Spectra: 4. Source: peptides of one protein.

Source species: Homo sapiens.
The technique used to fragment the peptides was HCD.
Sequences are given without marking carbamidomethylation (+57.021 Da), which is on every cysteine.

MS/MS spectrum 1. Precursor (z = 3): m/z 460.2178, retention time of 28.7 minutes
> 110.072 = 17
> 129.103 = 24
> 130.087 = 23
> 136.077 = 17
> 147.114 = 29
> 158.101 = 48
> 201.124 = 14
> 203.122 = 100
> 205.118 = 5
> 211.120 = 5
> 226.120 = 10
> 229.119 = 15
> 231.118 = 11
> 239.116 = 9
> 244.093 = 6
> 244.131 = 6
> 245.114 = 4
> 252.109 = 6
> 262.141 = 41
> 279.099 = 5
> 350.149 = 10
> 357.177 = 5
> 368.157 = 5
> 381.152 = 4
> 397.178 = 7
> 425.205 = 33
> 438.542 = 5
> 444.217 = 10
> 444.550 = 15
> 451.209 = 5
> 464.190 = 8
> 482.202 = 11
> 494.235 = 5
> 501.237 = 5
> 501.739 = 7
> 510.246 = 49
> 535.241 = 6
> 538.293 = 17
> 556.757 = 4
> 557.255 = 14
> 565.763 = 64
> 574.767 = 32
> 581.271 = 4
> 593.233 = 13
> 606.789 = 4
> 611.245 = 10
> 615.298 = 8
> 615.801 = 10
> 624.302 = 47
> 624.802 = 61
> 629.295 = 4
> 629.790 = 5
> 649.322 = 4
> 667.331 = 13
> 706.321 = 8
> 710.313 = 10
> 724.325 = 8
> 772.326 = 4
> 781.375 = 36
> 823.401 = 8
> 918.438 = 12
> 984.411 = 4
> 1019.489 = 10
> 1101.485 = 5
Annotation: y1 +K at 147.11, y2 +D at 262.14, y3 +Y at 425.21, y4 +I at 538.29, y5 +E at 667.33, y6 +N at 781.38, y7 +H at 918.44, y8 +T at 1019.49, y8 2+ at 510.25, y9 2+ +E at 574.77, y10 2+ +V at 624.30, b2 +MV at 231.12, y1-H2O at 129.10, y1-NH3 at 130.09, y2-H2O at 244.13, y2-NH3 at 245.11, y5-H2O at 649.32, y7-NH3 2+ at 451.21, y8-H2O 2+ at 501.24, y9-H2O 2+ at 565.76, y10-H2O 2+ at 615.30, a2 at 203.12, int. VE-CO at 201.12, int. TH-CO at 211.12, int. VE at 229.12, int. TH at 239.12, int. NE at 244.09, int. HN at 252.11, int. YD at 279.10, int. ETH-H2O at 350.15, int. NEI at 357.18, int. ETH at 368.16, int. HNE at 381.15, int. ETHN at 482.20, int. HNEI at 494.24, imm H at 110.07, imm Y at 136.08, y10-H2O 2+ isotope at 615.80, y10 2+ isotope at 624.80
Sequences that fit:
  MVETHNEIYDK [confident]

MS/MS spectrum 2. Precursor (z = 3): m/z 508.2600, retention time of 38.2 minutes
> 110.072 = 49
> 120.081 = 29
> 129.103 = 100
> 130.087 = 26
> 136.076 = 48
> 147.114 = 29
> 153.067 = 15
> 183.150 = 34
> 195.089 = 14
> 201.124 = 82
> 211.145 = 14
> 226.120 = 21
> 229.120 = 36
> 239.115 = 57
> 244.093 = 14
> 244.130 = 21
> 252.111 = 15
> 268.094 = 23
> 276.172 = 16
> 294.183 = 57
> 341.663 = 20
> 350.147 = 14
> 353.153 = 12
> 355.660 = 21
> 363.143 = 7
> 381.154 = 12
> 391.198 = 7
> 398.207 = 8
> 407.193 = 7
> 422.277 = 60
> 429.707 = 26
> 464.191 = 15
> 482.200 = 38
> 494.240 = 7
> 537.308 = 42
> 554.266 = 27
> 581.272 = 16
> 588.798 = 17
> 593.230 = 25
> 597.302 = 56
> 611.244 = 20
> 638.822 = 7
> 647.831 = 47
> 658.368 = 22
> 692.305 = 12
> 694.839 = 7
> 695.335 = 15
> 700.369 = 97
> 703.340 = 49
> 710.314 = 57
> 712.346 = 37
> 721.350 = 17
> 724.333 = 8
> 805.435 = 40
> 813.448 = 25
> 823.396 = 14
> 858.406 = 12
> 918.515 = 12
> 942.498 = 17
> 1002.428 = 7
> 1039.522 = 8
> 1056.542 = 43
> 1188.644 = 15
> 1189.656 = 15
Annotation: y1 +K at 147.11, y2 +F at 294.18, y3 +K at 422.28, y4 +D at 537.31, y5 +Y at 700.37, y6 +I at 813.45, y7 +E at 942.50, y8 +N at 1056.54, y9 2+ +H at 597.30, y10 2+ +T at 647.83, y11 2+ +E at 712.35, b2 +VE at 229.12, b5 +THN at 581.27, b6 +E at 710.31, b6 2+ at 355.66, b7 +I at 823.40, y1-H2O at 129.10, y1-NH3 at 130.09, y2-H2O at 276.17, y8-NH3 at 1039.52, y9-NH3 2+ at 588.80, y10-H2O 2+ at 638.82, y11-H2O 2+ at 703.34, b6-H2O at 692.31, a2 at 201.12, int. TH at 239.12, int. NE at 244.09, int. DK at 244.13, int. HN at 252.11, int. HNE-H2O at 363.14, int. HNE at 381.15, int. DKF at 391.20, int. YDK at 407.19, int. ETHN at 482.20, int. HNEI at 494.24, int. YDKF at 554.27, imm H at 110.07, imm F at 120.08, imm Y at 136.08
Sequences that fit:
  VETHNEIYDKFK [confident]

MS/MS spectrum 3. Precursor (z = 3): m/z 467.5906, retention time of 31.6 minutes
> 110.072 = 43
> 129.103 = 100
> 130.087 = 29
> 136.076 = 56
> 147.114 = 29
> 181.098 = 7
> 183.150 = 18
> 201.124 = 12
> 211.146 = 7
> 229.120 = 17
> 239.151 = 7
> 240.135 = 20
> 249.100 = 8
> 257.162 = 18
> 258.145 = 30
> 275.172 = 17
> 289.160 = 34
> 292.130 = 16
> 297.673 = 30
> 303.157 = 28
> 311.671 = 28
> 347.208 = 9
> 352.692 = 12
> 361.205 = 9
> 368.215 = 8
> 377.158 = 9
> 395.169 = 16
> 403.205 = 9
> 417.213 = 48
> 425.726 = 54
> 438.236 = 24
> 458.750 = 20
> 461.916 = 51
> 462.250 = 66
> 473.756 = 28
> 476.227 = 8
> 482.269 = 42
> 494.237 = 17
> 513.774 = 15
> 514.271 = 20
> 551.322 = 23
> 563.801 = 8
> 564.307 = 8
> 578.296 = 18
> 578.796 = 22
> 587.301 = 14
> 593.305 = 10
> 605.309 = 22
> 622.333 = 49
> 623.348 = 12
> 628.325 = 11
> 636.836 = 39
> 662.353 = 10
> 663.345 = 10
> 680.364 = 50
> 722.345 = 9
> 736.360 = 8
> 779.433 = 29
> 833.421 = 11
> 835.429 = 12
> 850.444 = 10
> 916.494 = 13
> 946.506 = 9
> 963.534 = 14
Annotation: y1 +K at 147.11, y2 +Q at 275.17, y3 +Y at 438.24, y4 +L at 551.32, y5 +E at 680.36, y6 +V at 779.43, y7 +H at 916.49, y7 2+ at 458.75, y9 2+ +EQ at 587.30, y10 2+ +V at 636.84, b5 at 622.33, b5 2+ at 311.67, b6 2+ +V at 361.21, b7 +E at 850.44, b7 2+ at 425.73, b8 +L at 963.53, b8 2+ at 482.27, b9 2+ +Y at 563.80, y1-H2O at 129.10, y1-NH3 at 130.09, y2-H2O at 257.16, y2-NH3 at 258.15, y5-H2O at 662.35, y8-H2O 2+ at 513.77, y8-NH3 2+ at 514.27, y9-H2O 2+ at 578.30, y10-NH3 2+ at 628.33, b2-NH3 at 211.15, b5-NH3 at 605.31, b5-NH3 2+ at 303.16, b6-NH3 2+ at 352.69, b7-NH3 at 833.42, b7-NH3 2+ at 417.21, b8-NH3 at 946.51, b8-NH3 2+ at 473.76, precursor-NH3 3+ at 461.92, int. VE-CO at 201.12, int. VE at 229.12, int. YQ at 292.13, int. EQH-H2O at 377.16, int. EQH at 395.17, int. VEQH at 494.24, imm H at 110.07, imm Y at 136.08, precursor-NH3 3+ isotope at 462.25, b9 2+ isotope at 564.31, y9-H2O 2+ isotope at 578.80
Sequences that fit:
  KVEQHVELYQK [confident]

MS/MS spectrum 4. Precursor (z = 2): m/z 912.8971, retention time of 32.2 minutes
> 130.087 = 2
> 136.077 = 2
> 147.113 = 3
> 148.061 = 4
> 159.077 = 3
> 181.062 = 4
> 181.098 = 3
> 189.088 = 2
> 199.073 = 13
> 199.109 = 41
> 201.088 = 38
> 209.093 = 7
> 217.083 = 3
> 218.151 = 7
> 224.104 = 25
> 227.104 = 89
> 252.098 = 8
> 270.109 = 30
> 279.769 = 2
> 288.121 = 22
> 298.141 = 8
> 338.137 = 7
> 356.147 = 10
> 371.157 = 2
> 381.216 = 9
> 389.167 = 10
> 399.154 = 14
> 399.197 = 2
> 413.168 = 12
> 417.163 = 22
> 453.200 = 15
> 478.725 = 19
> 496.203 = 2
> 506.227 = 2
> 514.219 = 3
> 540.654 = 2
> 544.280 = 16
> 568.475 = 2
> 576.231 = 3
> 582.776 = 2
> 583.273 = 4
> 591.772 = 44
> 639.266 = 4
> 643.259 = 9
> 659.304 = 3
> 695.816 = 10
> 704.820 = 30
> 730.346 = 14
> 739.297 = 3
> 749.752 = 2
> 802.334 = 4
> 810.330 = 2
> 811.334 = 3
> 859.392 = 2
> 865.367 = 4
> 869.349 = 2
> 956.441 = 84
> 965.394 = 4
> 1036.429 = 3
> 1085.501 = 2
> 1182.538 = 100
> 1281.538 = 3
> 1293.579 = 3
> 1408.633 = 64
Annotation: y1 +K at 147.11, y2 +A at 218.15, y3 +Y at 381.22, y4 +Y at 544.28, y5 +D at 659.30, y6 +A at 730.35, y7 +E at 859.39, y8 +P at 956.44, y8 2+ at 478.73, y10 +PE at 1182.54, y10 2+ at 591.77, y12 +PE at 1408.63, y12 2+ at 704.82, b2 +ES at 217.08, b3 +A at 288.12, b4 +E at 417.16, b5 +P at 514.22, b6 +E at 643.26, b8 +PE at 869.35, y1-NH3 at 130.09, y11-H2O at 1293.58, y12-H2O 2+ at 695.82, b2-H2O at 199.07, b3-H2O at 270.11, b4-H2O at 399.15, b5-H2O at 496.20, a2 at 189.09, a4 at 389.17, int. SA at 159.08, int. EP-CO at 199.11, int. AE at 201.09, int. EP-H2O at 209.09, int. EP at 227.10, int. AEP at 298.14, int. EPE-H2O at 338.14, int. EPE at 356.15, int. PEAD at 413.17, int. EPEP at 453.20, int. PEADY at 576.23, int. PEPEAD at 639.27, int. PEADYY at 739.30, imm Y at 136.08
Sequences that fit:
  ESAEPEPEPEADYYAK [confident]

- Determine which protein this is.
  Transforming growth factor beta-1 proprotein (TGFB1, P01137).

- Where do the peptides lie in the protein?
  ESAEPEPEPEADYYAK (91-106), MVETHNEIYDK (113-123), VETHNEIYDKFK (114-125), KVEQHVELYQK (163-173).

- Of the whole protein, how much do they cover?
  A total of 40 of 390 residues (10%).